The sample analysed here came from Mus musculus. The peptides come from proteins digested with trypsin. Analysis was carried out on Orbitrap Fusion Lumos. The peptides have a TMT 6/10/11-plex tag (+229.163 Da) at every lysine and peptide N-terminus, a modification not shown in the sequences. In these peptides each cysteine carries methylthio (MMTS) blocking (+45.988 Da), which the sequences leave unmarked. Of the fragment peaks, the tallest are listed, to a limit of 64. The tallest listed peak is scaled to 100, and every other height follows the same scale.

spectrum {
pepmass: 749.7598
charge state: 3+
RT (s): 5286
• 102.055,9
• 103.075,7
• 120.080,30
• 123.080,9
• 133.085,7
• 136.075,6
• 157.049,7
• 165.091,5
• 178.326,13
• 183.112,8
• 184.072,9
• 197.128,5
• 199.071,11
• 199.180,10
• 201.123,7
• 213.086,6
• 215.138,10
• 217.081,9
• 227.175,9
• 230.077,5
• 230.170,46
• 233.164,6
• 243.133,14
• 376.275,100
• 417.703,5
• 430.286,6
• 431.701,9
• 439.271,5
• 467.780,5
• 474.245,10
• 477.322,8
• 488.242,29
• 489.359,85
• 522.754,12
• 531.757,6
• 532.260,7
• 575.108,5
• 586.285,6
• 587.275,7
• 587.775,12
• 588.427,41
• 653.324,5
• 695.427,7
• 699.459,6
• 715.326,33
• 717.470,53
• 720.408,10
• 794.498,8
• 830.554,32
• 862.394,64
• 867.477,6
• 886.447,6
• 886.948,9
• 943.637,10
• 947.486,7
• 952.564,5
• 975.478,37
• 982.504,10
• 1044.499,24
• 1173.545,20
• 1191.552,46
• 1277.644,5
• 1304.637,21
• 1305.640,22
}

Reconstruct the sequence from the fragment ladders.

Charge 3+ and m/z 749.7598 put the neutral mass of the precursor at 2246.258 Da.

y series from the C-terminal end, starting value H2O + H+ (19.018):
y1 376.275: +357.257 = K(+229.16)
y2 489.359: +113.084 = L/I
y3 588.427: +99.068 = V
y4 717.470: +129.043 = E
y5 830.554: +113.084 = L/I
y6 943.637: +113.083 = L/I
Spacing between the final y ion and MH+: 1303.63 = unidentified residues

b series, read from the N-terminus, beginning at a proton (1.007):
b? 586.285: +585.278 = unidentified residues
b? 715.326: +129.041 = E
b? 862.394: +147.068 = F
b? 975.478: +113.084 = L/I
b? 1191.552: +216.074 = a gap that may be D + T, or E + S (this step gives no order)
b? 1304.637: +113.085 = L/I

Putting the steps together: <585.278>EFL<216.074>LLLEVLK. This is not a full sequence. L = Leu or Ile.

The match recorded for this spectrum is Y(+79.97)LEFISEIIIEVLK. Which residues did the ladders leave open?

The gap of 585.278 is (+229.16)-Y(+79.97)L, calculated 585.277.
The gap of 216.074 is SE, calculated 216.075.
The whole peptide comes to 2246.262 Da, against 2246.258 measured.

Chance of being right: 99%
Assigned peaks:
  102.055 immonium E
  120.080 immonium F
  136.075 immonium Y
  183.112 int IS-H2O
  199.071 int SE-H2O
  199.180 int II-CO
  201.123 int IS
  215.138 int LE-CO
  217.081 int SE
  227.175 int II
  230.170 intact tag
  243.133 int LE
  376.275 y1
  489.359 y2
  586.285 b2
  588.427 y3
  699.459 y4-H2O
  715.326 b3
  717.470 y4
  830.554 y5
  862.394 b4
  943.637 y6
  947.486 a5
  975.478 b5
  1044.499 b6-H2O
  1173.545 b7-H2O
  1191.552 b7
  1304.637 b8
  1305.640 b8 13C